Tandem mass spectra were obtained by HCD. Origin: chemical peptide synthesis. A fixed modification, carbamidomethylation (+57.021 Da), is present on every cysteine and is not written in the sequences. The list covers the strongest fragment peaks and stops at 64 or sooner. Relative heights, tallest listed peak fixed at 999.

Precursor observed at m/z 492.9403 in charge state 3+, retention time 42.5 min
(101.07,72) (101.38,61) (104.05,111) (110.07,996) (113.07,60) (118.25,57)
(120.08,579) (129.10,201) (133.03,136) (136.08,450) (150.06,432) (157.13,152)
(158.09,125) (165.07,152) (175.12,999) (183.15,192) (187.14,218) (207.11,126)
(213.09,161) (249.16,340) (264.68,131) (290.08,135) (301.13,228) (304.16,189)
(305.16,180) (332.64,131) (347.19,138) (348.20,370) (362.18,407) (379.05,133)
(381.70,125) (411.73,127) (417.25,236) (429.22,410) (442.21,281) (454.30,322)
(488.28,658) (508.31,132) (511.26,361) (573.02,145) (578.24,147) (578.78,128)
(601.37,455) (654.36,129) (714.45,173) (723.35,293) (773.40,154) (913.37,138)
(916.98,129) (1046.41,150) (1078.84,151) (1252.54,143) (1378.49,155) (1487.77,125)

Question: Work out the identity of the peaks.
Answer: y1 +R 175.12 | y2 +E 304.16 | y3 +L 417.25 | y4 +A 488.28 | y5 +L 601.37 | y6 +L 714.45 | y1-NH3 158.09 | immonium Q 101.07 | immonium F 120.08

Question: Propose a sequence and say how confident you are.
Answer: TPFTTSQLLALER
Conf.: 99%
Competing matches: none in contention

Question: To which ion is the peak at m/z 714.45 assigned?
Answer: What appears at m/z 714.45 is y6, namely the last 6 residues (LLALER), charge 1+.

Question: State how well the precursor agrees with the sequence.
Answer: Against the calculated m/z of 492.9401, the error is +0.5 ppm.